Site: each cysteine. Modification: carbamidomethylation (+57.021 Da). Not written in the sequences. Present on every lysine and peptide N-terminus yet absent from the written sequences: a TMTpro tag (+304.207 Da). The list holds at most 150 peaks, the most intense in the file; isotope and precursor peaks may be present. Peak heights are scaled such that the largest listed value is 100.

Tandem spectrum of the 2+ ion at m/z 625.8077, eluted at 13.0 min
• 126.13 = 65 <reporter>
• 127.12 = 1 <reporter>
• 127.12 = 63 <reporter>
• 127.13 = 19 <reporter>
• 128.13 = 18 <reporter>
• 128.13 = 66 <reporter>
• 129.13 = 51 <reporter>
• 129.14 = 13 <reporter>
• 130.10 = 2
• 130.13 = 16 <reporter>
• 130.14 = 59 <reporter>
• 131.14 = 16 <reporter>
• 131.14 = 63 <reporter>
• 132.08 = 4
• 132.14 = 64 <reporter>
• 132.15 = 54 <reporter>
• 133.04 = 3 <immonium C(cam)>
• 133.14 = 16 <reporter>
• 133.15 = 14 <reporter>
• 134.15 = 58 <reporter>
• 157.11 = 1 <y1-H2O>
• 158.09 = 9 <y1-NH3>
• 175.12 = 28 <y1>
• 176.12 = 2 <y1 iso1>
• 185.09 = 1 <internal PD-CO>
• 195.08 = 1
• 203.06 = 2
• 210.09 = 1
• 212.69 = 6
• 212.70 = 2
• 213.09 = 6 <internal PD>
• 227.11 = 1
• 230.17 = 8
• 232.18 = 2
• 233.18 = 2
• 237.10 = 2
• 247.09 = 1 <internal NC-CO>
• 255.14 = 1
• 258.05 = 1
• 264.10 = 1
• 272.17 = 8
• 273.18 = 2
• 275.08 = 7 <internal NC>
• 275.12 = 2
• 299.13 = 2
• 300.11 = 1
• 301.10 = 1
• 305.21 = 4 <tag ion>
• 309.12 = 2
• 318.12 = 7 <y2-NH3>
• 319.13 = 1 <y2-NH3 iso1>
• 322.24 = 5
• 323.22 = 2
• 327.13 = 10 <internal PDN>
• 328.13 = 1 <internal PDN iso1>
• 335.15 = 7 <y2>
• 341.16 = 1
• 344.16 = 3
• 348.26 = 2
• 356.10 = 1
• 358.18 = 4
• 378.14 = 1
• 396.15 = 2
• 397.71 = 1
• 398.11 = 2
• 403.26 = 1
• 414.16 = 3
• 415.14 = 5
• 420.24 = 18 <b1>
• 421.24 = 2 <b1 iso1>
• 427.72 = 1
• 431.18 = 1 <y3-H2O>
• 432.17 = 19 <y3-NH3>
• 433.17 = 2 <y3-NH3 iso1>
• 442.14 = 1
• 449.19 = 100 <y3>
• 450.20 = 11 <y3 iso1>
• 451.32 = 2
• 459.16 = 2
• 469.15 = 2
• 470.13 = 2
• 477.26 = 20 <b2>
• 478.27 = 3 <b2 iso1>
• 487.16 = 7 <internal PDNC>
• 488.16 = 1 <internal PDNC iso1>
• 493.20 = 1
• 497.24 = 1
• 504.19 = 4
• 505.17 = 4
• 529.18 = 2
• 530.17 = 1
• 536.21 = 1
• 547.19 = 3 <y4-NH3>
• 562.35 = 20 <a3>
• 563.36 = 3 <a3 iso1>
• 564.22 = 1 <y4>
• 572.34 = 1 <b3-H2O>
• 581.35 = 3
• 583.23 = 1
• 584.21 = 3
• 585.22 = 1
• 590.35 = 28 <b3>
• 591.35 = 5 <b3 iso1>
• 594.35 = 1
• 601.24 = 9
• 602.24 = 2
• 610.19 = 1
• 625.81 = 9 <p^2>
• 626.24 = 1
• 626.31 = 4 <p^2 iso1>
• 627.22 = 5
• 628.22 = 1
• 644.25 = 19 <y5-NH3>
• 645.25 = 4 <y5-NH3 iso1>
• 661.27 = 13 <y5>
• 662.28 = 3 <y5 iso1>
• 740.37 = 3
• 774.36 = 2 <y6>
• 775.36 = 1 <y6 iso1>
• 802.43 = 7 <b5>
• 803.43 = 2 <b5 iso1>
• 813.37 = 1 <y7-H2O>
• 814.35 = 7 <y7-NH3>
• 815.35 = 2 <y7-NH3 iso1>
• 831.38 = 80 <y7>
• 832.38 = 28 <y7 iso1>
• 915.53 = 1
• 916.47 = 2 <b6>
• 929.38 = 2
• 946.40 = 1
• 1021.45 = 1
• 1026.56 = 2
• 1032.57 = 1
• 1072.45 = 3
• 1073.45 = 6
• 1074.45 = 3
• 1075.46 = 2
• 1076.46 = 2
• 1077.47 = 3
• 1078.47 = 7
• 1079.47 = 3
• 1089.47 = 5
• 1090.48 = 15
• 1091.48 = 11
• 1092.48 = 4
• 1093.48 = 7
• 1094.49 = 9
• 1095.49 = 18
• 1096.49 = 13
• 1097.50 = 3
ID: DGLPDNCR
ID confidence: very high
Modifications: only the fixed ones | Chemical formula: C44[13C]7H84N14[15N]2O18S | Precursor error: -3.0 ppm | Share of listed intensity explained: 81% | Bonds covered: 7 of 7 | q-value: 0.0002 | Protein: Trafficking protein particle complex subunit 8 (Trappc8, F1M9W9) | Protein positions: 289-296 | Species: Rattus norvegicus

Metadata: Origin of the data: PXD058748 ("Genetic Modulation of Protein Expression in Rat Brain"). Organism(s): Rattus norvegicus. Sample details: material: whole brain. The digesting enzyme was trypsin. Instrument and fragmentation method: Orbitrap Fusion, HCD.